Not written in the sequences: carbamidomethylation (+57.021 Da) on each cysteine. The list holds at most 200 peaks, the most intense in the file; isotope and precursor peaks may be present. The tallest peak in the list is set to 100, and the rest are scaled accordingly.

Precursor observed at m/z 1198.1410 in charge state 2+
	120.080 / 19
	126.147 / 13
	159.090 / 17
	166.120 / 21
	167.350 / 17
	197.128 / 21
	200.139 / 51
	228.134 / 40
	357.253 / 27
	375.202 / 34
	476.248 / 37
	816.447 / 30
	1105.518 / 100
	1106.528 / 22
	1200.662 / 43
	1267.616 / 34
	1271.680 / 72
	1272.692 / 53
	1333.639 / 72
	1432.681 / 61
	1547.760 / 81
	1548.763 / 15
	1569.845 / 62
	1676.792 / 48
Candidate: GGSVSPVELANIAGVDITTEQPLK (confidence 0.60); else none of these (confidence 0.40)
Observed mass: 2394.267 Da
Identified fragments:
228.13	int(AGV)
357.25	y3
816.45	y7
1200.66	y11
1271.68	y12
1272.69	y12+i
1569.85	y15

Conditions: Species: Staphylococcus aureus. Protease used: trypsin. Instrument | Orbitrap Fusion Lumos.